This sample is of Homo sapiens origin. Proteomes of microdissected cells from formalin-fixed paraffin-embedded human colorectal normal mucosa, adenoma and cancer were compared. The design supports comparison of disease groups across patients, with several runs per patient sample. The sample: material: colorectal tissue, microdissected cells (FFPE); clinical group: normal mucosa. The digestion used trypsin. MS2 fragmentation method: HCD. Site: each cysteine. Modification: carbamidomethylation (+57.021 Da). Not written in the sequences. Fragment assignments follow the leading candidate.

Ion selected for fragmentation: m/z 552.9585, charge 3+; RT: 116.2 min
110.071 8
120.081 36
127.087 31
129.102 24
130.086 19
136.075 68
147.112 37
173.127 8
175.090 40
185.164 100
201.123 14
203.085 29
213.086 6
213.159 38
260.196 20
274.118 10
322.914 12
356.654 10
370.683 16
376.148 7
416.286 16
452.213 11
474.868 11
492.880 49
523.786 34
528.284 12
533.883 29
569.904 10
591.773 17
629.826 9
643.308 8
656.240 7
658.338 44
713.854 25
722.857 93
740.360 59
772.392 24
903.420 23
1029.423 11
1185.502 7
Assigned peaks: y1 (147.112), y2 (260.196), y4 (416.286), y9^2 (523.786), y11^2 (629.826), y12^2 (658.338), y13^2 (722.857), y14^2 (772.392), b2 (213.159), y1-H2O (129.102), y1-NH3 (130.086), y13-H2O^2 (713.854), a2 (185.164), PD internal (213.086)
Sequences that fit:
1. LVEGPDVREMN[+0.9840]GVLK (almost certain, 99%)
PTMs: deamidation on N11
Elemental formula: C71H121N19O24S
Error: -1.0 ppm
Explained intensity: 47%
Bond coverage: 8 of 14
Source protein: Malonyl-CoA decarboxylase, mitochondrial (MLYCD, O95822)
Protein positions: 169-183
Precursor neutral mass: 1655.854 Da
Residues whose order the peaks leave open: P5-D6, V7-N11, G12-V13